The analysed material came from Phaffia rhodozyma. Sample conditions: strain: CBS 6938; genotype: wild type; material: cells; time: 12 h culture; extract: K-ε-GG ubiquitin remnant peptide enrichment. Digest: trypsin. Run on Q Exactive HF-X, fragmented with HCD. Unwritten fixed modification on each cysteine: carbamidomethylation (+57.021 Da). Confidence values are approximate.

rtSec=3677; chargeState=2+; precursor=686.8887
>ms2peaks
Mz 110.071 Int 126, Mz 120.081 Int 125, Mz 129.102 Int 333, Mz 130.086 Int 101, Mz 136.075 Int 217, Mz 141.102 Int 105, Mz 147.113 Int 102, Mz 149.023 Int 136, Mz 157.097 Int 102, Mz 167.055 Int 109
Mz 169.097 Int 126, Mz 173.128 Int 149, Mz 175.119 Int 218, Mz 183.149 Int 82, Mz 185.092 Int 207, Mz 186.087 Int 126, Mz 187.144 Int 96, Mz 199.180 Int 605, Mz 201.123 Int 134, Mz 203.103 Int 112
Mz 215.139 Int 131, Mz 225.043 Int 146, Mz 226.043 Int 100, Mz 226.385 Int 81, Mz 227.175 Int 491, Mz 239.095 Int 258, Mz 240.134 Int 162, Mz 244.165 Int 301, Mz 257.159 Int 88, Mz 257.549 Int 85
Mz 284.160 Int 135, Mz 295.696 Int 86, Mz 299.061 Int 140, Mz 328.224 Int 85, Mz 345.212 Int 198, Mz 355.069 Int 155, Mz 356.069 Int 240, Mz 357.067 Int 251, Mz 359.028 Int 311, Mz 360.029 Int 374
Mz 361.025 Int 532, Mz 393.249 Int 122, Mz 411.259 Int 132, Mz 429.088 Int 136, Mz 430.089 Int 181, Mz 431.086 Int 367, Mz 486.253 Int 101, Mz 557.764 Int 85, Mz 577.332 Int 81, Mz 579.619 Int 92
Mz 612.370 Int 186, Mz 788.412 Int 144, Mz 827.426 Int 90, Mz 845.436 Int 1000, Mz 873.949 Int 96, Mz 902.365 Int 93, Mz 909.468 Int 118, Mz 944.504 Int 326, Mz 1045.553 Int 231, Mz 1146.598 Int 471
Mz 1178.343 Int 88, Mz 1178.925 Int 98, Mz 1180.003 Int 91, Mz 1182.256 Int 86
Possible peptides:
  LLTTVGSQLDTPK (0.99)
Error: +1.4 ppm
Backbone bonds with an ion: 8 of 12
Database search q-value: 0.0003
Source protein: Translation initiation factor 4F, ribosome/mRNA-bridging subunit (EIF-4G) (A0A0F7SGR1)
Residues: 1278-1290
Protein's organism: Phaffia rhodozyma
Order taken from the database: S7-D10
Annotated peaks: 129.102 y1-H2O; 130.086 y1-NH3; 147.113 y1; 199.180 a2; 227.175 b2; 244.165 y2; 328.224 b3; 345.212 y3; 411.259 b4-H2O; 788.412 y7; 827.426 y8-H2O; 845.436 y8; 944.504 y9; 1045.553 y10; 1146.598 y11